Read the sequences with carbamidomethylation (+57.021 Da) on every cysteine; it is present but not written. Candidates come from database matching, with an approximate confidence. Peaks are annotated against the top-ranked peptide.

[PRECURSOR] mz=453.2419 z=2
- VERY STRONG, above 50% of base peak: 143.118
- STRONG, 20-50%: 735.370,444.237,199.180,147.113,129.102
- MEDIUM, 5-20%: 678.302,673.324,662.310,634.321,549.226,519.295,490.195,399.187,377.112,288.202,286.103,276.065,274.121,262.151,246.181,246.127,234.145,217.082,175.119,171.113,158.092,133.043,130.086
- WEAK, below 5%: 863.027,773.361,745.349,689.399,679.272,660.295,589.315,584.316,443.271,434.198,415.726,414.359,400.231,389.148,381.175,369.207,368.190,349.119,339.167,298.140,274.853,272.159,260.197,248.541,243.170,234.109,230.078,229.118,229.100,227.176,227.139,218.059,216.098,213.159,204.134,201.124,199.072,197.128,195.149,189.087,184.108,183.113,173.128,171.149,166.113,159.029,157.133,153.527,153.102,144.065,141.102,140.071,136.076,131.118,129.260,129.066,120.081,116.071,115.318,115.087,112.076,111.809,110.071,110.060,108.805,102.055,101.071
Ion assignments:
ion	m/z
y1	147.113
y2	246.181
y4	519.295
y5	634.321
y6	735.370
y6^2+	368.190
b2	171.113
b3	272.159
y1-H2O	129.102
y1-NH3	130.086
y7-H2O^2+	415.726
b2-H2O	153.102
a2	143.118
prec-H2O^2+	444.237
int(TD-CO)	189.087
int(TD-H2O)	199.072
int(IV)	213.159
int(TD)	217.082
int(CI-CO)	246.127
int(CI)	274.121
int(DC)	276.065
int(TDC)	377.112
int(DCI)	389.148
int(LTDC)	490.195
imm C(cam)	133.043
Sequence: GLTDCIVK
Estimated probability: 95%
Mods: only the fixed ones | Formula: C38H68N10O13S | Mass error: +0.5 ppm | Intensity explained: 59% | Bonds covered: 5 of 7 | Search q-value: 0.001 | Source protein: ADP/ATP translocase (Bm6046, A0A0H5S8N9) | Location: 170-177 | Taxon: Brugia malayi | Precursor neutral mass: 904.469 Da | Residues the ladder does not order: G1-L2, C5-I6

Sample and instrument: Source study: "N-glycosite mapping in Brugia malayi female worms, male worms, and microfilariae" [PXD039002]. Derived from Brugia malayi. The sample: material: whole worms; time: adult male; treatment: PNGase F deglycosylation in 18O water; extract: total tryptic peptides (no enrichment). The protease used was trypsin. These spectra were measured on Q Exactive.